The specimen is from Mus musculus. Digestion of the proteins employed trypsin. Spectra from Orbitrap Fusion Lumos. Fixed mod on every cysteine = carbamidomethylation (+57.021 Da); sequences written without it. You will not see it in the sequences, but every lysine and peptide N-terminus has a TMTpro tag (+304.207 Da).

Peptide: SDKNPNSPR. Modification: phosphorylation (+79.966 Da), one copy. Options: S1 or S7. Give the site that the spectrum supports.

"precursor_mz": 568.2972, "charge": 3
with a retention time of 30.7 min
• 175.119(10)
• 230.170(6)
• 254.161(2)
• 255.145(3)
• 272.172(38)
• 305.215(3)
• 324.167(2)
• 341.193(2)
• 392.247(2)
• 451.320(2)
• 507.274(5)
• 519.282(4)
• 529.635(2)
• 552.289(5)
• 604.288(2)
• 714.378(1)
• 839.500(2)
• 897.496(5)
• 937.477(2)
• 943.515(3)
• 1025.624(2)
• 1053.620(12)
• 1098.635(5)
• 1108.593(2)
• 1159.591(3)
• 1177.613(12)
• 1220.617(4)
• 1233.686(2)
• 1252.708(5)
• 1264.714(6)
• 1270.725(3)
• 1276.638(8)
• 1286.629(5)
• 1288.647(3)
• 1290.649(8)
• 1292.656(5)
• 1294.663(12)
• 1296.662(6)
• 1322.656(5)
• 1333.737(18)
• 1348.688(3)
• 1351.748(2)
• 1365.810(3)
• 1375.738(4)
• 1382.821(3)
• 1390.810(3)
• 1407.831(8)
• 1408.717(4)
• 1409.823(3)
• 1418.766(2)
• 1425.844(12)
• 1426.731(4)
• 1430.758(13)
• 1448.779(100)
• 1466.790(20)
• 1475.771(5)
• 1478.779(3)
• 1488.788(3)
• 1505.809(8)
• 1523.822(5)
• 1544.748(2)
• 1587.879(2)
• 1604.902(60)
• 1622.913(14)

Modification at S7 explains b2 at 507.274, b4 at 1053.620 and b6 at 1264.714; modification at S1 does not. Localized to S7: SDKNPNS(+79.97)PR.

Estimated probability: 99%
Ions assigned:
m/z 175.119: y1
m/z 254.161: y2-H2O
m/z 255.145: y2-NH3
m/z 272.172: y2
m/z 305.215: whole tag
m/z 341.193: y3-H3PO4
m/z 392.247: b1
m/z 507.274: b2
m/z 552.289: y5-H3PO4
m/z 1025.624: a4
m/z 1053.620: b4
m/z 1098.635: y7-H3PO4
m/z 1264.714: b6
m/z 1333.737: b7-H3PO4